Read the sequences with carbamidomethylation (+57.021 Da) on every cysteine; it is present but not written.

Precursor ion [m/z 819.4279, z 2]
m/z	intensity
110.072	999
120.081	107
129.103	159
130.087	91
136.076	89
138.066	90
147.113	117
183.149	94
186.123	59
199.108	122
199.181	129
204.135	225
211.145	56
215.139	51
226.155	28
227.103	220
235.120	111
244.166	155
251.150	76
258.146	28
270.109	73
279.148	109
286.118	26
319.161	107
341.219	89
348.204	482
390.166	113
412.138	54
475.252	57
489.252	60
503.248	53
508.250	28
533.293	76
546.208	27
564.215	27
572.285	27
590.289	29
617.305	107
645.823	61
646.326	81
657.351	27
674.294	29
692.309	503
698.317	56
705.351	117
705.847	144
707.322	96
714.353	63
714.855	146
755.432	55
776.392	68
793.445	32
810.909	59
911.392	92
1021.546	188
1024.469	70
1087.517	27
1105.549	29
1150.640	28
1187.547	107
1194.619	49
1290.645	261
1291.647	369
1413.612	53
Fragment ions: 147.113 (y1 +K); 204.135 (y2 +G); 319.161 (y3 +D); 533.293 (y5 +TL); 793.445 (y7 +FL); 1021.546 (y9 +PM); 1290.645 (y12 +PGD); 645.823 (y12^2); 211.145 (b2 +PL); 348.204 (b3 +H); 617.305 (b6 +PGD); 714.353 (b7 +P); 1105.549 (b10 +MFL); 129.103 (y1-H2O); 130.087 (y1-NH3); 186.123 (y2-H2O); 705.351 (y13-H2O^2); 705.847 (y13-NH3^2); 183.149 (a2); 810.909 (precursor-NH3^2); 215.139 (internal-LT); 235.120 (internal-HP); 251.150 (internal-LH); 270.109 (internal-PGD); 489.252 (internal-PMFL); 110.072 (imm. H); 120.081 (imm. F); 646.326 (y12^2+i); 1291.647 (y12+i)
Interpretation: PLHPGDPMFLTLDGK
How sure: high, 99%
Mods: none | Calculated monoisotopic mass: 1636.8283 Da | Error: +7.9 ppm | Share of listed intensity explained: 61% | Species: Homo sapiens | Residues whose order the peaks leave open: P1-L2, P4-D6, F9-L10, T11-L12

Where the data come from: The sample under study is from Homo sapiens. Conditions of this sample: method: Q Exactive, LC-MS/MS. The peptides come from proteins digested with trypsin. For these spectra the fragmentation method was HCD.